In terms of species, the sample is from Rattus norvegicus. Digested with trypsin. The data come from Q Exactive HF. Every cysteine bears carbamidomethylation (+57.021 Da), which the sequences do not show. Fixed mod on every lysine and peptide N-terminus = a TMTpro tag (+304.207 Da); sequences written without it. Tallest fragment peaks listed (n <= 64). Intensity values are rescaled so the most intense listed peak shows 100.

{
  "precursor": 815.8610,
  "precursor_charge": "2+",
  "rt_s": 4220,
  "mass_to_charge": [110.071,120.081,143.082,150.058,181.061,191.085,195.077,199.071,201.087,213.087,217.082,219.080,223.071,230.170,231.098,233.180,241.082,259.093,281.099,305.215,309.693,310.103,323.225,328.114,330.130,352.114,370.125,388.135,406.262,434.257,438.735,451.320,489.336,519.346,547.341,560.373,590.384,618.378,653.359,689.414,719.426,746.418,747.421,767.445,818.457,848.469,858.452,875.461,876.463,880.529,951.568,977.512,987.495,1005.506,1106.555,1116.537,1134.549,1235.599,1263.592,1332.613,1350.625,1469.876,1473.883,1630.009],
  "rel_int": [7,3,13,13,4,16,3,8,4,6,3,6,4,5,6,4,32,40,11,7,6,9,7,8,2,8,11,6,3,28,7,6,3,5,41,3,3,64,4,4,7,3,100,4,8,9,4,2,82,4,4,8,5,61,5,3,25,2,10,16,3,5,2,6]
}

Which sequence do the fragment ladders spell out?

The precursor has m/z 815.8610 and charge 2+, which gives a neutral mass of 1629.707 Da.

With a proton (1.007) as the starting point, the b ladder from the N-terminus reads:
b1 434.257: +433.250 = E with the terminal +304.21
b2 547.341: +113.084 = L/I
b3 618.378: +71.037 = A
b4 747.421: +129.043 = E
b5 876.463: +129.042 = E
b6 1005.506: +129.043 = E
b7 1134.549: +129.043 = E
b8 1263.592: +129.043 = E
b9 1350.625: +87.033 = S
Final b -> MH+ less water: 262.08 = possibly D + F, or D + M(+15.99), or M + M (order not shown)

Combined: ELAEEEEES(262.08 Da). These steps give only the mass of each gap. I and L are not distinguished.

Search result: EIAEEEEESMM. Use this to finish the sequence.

MM weighs 262.081, for the gap of 262.08.
Peptide mass: 1629.707 Da (calculated).

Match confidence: almost certain
Peak annotations: {"y1": 150.06, "y2": 281.10, "b1": 434.26, "b2": 547.34, "b3": 618.38, "b4": 747.42, "b5": 876.46, "b6": 1005.51, "b7": 1134.55, "b8": 1263.59, "b9": 1350.63, "b5-H2O": 858.45, "b6-H2O": 987.50, "b7-H2O": 1116.54, "b9-H2O": 1332.61, "a1": 406.26, "a2": 519.35, "a3": 590.38, "a4": 719.43, "a5": 848.47, "a6": 977.51, "a7": 1106.56, "a8": 1235.60, "int. SM-CO": 191.09, "int. ES-H2O": 199.07, "int. AE": 201.09, "int. ES": 217.08, "int. SM": 219.08, "int. EE-CO": 231.10, "int. EE-H2O": 241.08, "int. EE": 259.09, "int. AEE": 330.13, "int. EEE-H2O": 370.13, "int. EEE": 388.14, "whole tag": 305.22}